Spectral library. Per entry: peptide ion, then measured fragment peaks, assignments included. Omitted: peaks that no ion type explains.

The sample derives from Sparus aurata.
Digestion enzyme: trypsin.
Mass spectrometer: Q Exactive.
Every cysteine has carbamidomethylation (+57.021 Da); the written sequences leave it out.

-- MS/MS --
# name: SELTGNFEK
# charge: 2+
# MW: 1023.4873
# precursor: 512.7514
#Mass,height,Annotation
217.082,9999,b2
189.087,9994,a2
86.097,8461,imm. L/I
695.337,3542,y6
594.287,3132,y5
808.419,1947,y7
129.103,1739,y1-H2O
84.081,1662,imm. K-NH3
102.055,1649,imm. E
120.081,1614,imm. F
147.113,1515,y1
187.145,1173,LT-CO internal
330.166,1139,b3
74.061,1138,imm. T
423.223,931,y3
84.045,882,imm. E-H2O
215.139,862,LT internal
273.120,845,TGN internal
276.156,823,y2
87.056,803,imm. N
420.190,749,TGNF internal
405.216,646,y3-H2O
Conf.: high